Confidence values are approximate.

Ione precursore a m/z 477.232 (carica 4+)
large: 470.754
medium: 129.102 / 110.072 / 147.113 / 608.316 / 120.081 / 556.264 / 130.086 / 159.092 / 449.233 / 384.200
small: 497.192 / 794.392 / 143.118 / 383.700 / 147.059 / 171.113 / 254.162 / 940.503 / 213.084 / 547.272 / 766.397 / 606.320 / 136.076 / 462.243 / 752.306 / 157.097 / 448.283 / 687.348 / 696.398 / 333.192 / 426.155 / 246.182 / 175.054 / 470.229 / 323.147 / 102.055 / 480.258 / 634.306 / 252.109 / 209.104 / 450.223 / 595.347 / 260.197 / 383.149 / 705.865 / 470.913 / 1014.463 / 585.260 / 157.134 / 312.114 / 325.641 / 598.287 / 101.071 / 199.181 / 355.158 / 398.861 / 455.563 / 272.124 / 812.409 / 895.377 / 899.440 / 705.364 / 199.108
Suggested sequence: ACAHNPTGVDPRPEQWK
Posterior probability: 0.99
Modifications: none
Chemical formula: C82H124N26O25S
Calculated monoisotopic mass: 1904.8952 Da
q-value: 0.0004
Source protein: Aspartate aminotransferase, mitochondrial (Got2, P05202)
Species: Mus musculus
Order not shown by the fragments: A1-C2, A3-H4, P6-D10, P11-R12, P13-Q15
Fragment ions:
| m/z | ion |
|---|---|
| 147.113 | y1+ |
| 333.192 | y2+ |
| 687.348 | y5+ |
| 940.503 | y7+ |
| 470.754 | y7++ |
| 705.364 | y12++ |
| 175.054 | b2+ |
| 383.149 | b4+ |
| 497.192 | b5+ |
| 129.102 | y1-H2O+ |
| 130.086 | y1-NH3+ |
| 462.243 | y7-NH3++ |
| 147.059 | a2+ |
| 355.158 | a4+ |
| 157.097 | internal GV |
| 171.113 | internal PT-CO |
| 199.108 | internal PT |
| 209.104 | internal AH |
| 252.109 | internal HN |
| 254.162 | internal PR |
| 272.124 | internal GVD |
| 312.114 | internal CAH |
| 323.147 | internal AHN |
| 426.155 | internal CAHN |
| 470.229 | internal PTGVD |
| 480.258 | internal PRPE |
| 608.316 | internal PRPEQ |
| 794.392 | internal PRPEQW |
| 101.071 | imm. Q |
| 102.055 | imm. E |
| 110.072 | imm. H |
| 159.092 | imm. W |
| 705.865 | y12++ isotope |

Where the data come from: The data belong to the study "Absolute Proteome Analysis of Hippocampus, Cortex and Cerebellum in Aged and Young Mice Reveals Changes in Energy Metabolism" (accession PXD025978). The sample was prepared from Mus musculus. Experimental condition: strain: C57BL/10J; extract: SDS lysate, MED FASP LysC and trypsin digest. The protein sample was treated with trypsin for digestion. Spectra from Q Exactive HF, fragmentation method HCD.